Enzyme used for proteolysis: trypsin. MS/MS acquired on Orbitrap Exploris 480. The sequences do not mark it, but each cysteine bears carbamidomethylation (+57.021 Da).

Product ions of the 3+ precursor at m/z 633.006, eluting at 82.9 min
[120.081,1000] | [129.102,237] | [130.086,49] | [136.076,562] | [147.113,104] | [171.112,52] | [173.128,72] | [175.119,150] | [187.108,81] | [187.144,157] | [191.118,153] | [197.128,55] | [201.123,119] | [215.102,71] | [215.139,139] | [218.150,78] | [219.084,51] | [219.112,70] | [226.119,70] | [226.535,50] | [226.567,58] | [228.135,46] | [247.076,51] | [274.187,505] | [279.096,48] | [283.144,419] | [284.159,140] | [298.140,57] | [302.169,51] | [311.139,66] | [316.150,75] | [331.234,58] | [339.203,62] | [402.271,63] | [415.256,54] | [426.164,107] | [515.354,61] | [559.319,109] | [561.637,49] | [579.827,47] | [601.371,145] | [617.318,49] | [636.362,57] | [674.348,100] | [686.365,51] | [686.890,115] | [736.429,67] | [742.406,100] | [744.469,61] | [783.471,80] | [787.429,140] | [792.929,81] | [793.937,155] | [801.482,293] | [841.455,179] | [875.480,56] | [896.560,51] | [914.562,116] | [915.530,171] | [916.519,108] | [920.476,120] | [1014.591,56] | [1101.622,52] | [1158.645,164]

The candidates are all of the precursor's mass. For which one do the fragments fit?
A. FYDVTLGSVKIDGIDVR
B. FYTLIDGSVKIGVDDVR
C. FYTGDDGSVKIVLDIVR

A, that is, FYDVTLGSVKIDGIDVR.

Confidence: 99%
Fragment assignments: imm(F) = 120.081, imm(Y) = 136.076, int LG = 171.112, int VT-CO = 173.128, y(1) = 175.119, int SV = 187.108, int TL-CO = 187.144, int TL-H2O = 197.128, int VT = 201.123, int DV = 215.102, int TL = 215.139, y(2) = 274.187, int YD = 279.096, a(2) = 283.144, int DVT-H2O = 298.140, b(2) = 311.139, int DVT = 316.150, b(3) = 426.164, y(5) = 559.319, y(11)²⁺ = 579.827, y(12)²⁺ = 636.362, y(6) = 674.348, y(13)²⁺ = 686.890, y(14)²⁺ = 736.429, y(7) = 787.429, y(15)²⁺ = 793.937, y(16)²⁺ = 875.480, y(8) = 915.530, y(9) = 1014.591, y(10) = 1101.622, y(11) = 1158.645